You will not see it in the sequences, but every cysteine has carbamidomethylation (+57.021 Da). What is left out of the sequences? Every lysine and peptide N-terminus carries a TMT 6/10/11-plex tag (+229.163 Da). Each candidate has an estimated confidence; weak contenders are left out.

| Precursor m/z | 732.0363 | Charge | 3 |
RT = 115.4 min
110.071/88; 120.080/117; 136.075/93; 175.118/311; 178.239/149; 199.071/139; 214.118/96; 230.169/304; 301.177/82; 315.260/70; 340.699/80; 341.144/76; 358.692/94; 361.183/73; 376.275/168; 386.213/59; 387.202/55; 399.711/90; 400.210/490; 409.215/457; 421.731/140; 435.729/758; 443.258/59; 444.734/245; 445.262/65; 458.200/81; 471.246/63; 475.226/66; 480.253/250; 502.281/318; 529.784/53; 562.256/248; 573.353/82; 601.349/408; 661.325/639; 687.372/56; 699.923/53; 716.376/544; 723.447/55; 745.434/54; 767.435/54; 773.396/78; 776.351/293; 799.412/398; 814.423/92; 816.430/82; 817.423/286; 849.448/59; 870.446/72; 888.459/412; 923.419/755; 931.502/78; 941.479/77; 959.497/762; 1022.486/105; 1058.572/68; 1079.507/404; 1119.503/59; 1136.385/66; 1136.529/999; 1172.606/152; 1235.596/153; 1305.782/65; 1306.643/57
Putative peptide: GTGGVDTAAVGGVFDVSNADR (prob. 99%)
Precursor mass error: +0.3 ppm
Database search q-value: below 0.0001
Protein match: Creatine kinase B-type (CKB, A0ABI7XBY7)
Location: 404-424
Precursor neutral mass: 2193.087 Da
Annotation: 1136.529 y(11), 959.497 b(9), 923.419 y(8), 661.325 y(6), 716.376 b(6), 888.459 b(8), 601.349 b(5), 1079.507 y(10), 799.412 b(7)-H2O, 502.281 b(4), 175.118 y(1), 230.169 intact tag, 776.351 y(7), 817.423 b(7), 562.256 y(5), 1235.596 y(12), 1172.606 b(12), 120.080 imm F, 1022.486 y(9), 214.118 internal-GGV, 573.353 a(5), 458.200 y(4)-NH3, 931.502 a(9), 941.479 b(9)-H2O, 361.183 y(3), 870.446 b(8)-H2O, 1058.572 b(10), 475.226 y(4), 445.262 b(3), 1119.503 y(11)-NH3, 1306.643 y(13)

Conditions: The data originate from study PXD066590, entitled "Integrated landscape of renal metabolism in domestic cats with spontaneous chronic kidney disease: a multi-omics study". The analysed material came from Felis catus. Sample details: material: kidney cortex. Enzyme: trypsin. Tandem mass spectra were obtained on Orbitrap Fusion Lumos.